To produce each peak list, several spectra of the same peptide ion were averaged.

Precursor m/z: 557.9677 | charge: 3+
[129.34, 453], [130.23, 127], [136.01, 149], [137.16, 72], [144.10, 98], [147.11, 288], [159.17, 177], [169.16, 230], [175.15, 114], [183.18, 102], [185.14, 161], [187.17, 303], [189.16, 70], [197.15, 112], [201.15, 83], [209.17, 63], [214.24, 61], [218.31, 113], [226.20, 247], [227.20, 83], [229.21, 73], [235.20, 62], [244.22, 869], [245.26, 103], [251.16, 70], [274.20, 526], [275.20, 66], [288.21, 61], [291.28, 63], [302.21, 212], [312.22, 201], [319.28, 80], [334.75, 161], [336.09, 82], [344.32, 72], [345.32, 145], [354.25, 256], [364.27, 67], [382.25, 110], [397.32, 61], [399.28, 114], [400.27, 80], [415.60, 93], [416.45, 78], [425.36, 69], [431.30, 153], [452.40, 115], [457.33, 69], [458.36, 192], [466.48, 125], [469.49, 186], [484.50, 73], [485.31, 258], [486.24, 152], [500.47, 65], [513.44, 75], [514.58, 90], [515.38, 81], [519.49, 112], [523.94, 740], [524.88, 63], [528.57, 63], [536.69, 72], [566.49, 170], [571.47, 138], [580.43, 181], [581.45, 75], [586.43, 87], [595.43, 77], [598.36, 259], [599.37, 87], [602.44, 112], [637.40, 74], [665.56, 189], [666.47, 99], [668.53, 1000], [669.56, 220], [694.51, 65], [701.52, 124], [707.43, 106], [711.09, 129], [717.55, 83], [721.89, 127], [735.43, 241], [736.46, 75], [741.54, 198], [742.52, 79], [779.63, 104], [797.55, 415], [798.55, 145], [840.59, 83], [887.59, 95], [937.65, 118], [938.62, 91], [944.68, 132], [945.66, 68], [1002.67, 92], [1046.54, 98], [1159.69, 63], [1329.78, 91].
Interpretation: DTHMLHPVDILGVPK [firm, 99%]
Mods: none | Elemental formula: C75H122N20O21S | Theoretical neutral mass: 1670.8814 Da | Intensity explained: 34% | Bond coverage: 11 of 14
Fragment assignments:
| m/z | ion |
|---|---|
| 147.11 | y1 |
| 244.22 | y2 |
| 513.44 | y5 |
| 741.54 | y7 |
| 840.59 | y8 |
| 937.65 | y9 |
| 469.49 | y9(2+) |
| 354.25 | b3 |
| 485.31 | b4 |
| 598.36 | b5 |
| 735.43 | b6 |
| 466.48 | b8(2+) |
| 1046.54 | b9 |
| 523.94 | b9(2+) |
| 1159.69 | b10 |
| 1329.78 | b12 |
| 665.56 | b12(2+) |
| 226.20 | y2-H2O |
| 571.47 | b10-H2O(2+) |
| 189.16 | a2 |
| 707.43 | a6 |
| 580.43 | b10(2+) or b5-H2O |
| 599.37 | b5 M+1 |
| 736.46 | b6 M+1 |
| 742.52 | y7 M+1 |

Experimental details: This one is from Zea mays. Fragmentation = HCD. The fragment scans are low resolution (about ±0.5 m/z).